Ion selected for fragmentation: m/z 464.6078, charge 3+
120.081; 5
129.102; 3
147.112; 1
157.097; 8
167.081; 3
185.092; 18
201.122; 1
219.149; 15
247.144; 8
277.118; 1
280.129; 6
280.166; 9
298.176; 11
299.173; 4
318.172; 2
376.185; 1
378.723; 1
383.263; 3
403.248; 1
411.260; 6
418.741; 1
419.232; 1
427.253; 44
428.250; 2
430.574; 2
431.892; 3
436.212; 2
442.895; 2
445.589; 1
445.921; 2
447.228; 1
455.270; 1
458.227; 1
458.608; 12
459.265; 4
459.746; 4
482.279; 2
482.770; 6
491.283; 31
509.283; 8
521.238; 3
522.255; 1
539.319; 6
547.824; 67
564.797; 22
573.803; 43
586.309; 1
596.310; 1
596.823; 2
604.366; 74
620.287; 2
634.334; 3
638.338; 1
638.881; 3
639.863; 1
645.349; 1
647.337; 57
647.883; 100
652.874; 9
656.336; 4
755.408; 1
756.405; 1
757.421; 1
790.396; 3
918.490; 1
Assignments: y7^2 = 378.723, y8^2 = 427.253, y9^2 = 491.283, y10^2 = 547.824, y11^2 = 604.366, y11^3 = 403.248, y12^2 = 647.883, b2 = 185.092, b3 = 298.176, b4 = 411.260, b5 = 539.319, y8-NH3^2 = 418.741, y9-H2O^2 = 482.279, y9-NH3^2 = 482.770, y12-H2O^2 = 638.881, b2-H2O = 167.081, b3-H2O = 280.166, a2 = 157.097, a4 = 383.263, precursor-H2O^3 = 458.608, internal SI = 201.122
Candidate sequences:
  PSILQPGPARLSR	99%
Modified residues: none | Elemental formula: C61H106N20O17 | Mass error: -2.1 ppm | Matched intensity: 63% | Backbone bonds with an ion: 6 of 12 | Precursor neutral mass: 1390.802 Da

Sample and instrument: Recorded for this sample: run type: standard. Fragmentation | HCD. These are synthetic peptides, not a digest.